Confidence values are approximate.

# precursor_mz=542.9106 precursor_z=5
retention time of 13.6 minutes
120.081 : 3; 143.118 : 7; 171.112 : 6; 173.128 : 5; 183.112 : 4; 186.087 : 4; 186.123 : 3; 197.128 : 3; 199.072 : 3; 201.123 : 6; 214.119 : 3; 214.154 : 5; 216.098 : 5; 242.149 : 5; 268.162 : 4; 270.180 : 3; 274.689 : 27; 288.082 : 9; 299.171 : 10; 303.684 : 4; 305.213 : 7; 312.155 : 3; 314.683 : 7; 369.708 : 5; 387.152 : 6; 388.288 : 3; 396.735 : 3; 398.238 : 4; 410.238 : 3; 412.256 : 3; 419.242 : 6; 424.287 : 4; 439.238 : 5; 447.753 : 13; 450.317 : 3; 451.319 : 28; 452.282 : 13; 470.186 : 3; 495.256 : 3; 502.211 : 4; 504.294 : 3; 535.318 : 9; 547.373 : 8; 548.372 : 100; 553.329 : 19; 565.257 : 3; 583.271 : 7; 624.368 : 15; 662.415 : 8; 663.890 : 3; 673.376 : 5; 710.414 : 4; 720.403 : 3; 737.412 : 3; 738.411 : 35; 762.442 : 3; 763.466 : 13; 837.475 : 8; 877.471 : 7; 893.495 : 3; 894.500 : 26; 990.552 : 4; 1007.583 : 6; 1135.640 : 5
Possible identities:
- (tmtpro)-FTANVGIQIVGDDLTVTNPK(tmtpro) (confident)
Backbone bonds with an ion: 12 of 19
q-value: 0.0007
From protein: Gamma-enolase (ENO2, P09104)
Species: Homo sapiens
Order taken from the database: I9-V16
Marked peaks: 548.372 [y2] | 738.411 [b4] | 451.319 [y1] | 274.689 [y2++] | 894.500 [b6] | 553.329 [b2] | 624.368 [b3] | 763.466 [y4] | 452.282 [b1] | 299.171 [int GIQ] | 535.318 [b2-H2O] | 288.082 [int GDD] | 662.415 [y3] | 837.475 [b5] | 305.213 [intact tag] | 877.471 [b6-NH3] | 143.118 [int GI-CO] | 201.123 [int TV] | 387.152 [int VGDD] | 1007.583 [b7] | 171.112 [int GI] | 1135.640 [b8] | 216.098 [int TN] | 242.149 [int IQ] | 214.154 [int IQ-CO] | 173.128 [int TV-CO] | 710.414 [a4] | 186.087 [int AN] | 398.238 [int VGIQ] | 424.287 [a1] | 183.112 [int TV-H2O] | 990.552 [b7-NH3] | 120.081 [imm(F)] | 270.180 [int VGI] | 412.256 [int GIQI] | 214.119 [int NV] | 720.403 [b4-H2O] | 186.123 [int NV-CO]

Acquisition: Species sampled: Homo sapiens. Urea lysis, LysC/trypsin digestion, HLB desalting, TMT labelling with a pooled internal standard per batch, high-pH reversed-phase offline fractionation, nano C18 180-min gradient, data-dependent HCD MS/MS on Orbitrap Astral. Recorded for this sample: run type: fraction series; material: spinal cord tissue; extract: high-pH reversed-phase peptide fraction; fraction: 06. Enzyme: trypsin. Spectra from Orbitrap Astral, fragmentation method HCD.